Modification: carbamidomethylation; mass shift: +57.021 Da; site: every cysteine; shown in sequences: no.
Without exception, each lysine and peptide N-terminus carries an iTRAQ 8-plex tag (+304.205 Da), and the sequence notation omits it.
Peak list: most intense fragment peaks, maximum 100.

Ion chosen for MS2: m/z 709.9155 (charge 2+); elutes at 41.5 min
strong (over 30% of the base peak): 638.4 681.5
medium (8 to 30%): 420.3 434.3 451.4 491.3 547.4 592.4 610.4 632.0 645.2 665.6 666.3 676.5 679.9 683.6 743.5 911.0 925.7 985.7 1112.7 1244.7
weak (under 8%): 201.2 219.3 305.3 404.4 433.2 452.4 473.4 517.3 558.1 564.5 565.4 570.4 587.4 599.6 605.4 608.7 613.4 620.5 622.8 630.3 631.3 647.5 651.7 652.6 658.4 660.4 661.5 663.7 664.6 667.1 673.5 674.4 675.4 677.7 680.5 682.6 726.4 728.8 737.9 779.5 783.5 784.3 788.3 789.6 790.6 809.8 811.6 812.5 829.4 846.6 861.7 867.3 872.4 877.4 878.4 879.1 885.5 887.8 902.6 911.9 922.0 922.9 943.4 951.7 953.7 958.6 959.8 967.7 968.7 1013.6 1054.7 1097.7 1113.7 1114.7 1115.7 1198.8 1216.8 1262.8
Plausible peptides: {"ELELLGRER": "highly likely, 90%"}
Monoisotopic mass: 1417.8196 Da | Mass error: -2.2 ppm | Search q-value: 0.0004
Labelled peaks:
- 434.3: b1
- 517.3: y4
- 547.4: b2
- 613.4: y5-NH3
- 658.4: b3-H2O
- 676.5: b3
- 677.7: b3 isotope
- 726.4: y6-NH3
- 743.5: y6
- 789.6: b4
- 790.6: b4 isotope
- 902.6: b5
- 967.7: y8-H2O
- 985.7: y8
- 1097.7: b7-H2O
- 1216.8: a8
- 1244.7: b8

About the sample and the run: The biological source of the sample is Rattus rattus. Recorded for this sample: material: INS-1E insulinoma cells; strain: INS-1E. The protease here was trypsin. Fragmentation by CID; spectra measured on LTQ Orbitrap Velos. Fragments were measured at unit resolution, so match them within 0.5 m/z.